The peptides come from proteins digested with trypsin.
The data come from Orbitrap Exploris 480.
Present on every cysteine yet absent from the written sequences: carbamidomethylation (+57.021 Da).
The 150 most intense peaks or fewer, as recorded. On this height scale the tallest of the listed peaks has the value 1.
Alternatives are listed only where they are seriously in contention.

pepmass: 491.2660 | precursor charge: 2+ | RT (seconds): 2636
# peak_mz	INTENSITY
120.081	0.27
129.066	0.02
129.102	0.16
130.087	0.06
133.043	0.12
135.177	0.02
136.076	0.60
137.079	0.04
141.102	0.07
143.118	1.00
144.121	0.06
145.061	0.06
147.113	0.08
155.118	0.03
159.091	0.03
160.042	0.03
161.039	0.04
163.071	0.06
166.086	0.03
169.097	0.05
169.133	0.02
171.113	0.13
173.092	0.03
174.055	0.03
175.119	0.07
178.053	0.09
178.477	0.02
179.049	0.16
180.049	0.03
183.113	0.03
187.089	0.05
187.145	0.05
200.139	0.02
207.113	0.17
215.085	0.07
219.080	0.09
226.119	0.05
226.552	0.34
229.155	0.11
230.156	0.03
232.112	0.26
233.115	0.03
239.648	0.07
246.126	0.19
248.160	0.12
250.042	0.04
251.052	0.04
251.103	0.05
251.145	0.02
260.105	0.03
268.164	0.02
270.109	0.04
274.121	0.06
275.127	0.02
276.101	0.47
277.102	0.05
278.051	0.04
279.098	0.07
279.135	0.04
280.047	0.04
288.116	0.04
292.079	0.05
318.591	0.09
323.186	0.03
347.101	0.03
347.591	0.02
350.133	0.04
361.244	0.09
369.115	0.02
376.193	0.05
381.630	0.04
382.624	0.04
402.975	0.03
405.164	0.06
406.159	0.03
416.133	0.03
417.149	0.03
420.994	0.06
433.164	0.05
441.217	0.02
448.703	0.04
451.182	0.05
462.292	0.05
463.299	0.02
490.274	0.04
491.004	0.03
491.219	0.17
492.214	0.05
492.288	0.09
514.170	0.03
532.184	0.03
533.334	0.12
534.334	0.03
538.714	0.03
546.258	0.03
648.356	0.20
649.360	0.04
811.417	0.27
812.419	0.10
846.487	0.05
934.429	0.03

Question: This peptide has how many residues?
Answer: It contains 9 residues.

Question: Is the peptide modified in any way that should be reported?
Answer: No reportable modification.

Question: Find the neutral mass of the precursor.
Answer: In daltons, 980.517, from (m/z − 1.00728) × 2.

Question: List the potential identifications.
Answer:
#1 GIYDATLTK (prob. 99%)

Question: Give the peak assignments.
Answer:
a2	143.118
immonium Y	136.076
y7	811.417
y6	648.356
y1-H2O	129.102
b2	171.113
y2	248.160
y5	533.334
y7 isotope	812.419
y3	361.244
y1	147.113
y1-NH3	130.087
a2 isotope	144.121
internal-YDAT	451.182
y4	462.292
internal-DAT-H2O	270.109
immonium Y isotope	137.079
internal-YDA	350.133
y6 isotope	649.360
internal-DAT	288.116
y5 isotope	534.334
y4 isotope	463.299

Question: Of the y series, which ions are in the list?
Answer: y1, y2, y3, y4, y5, y6 and y7.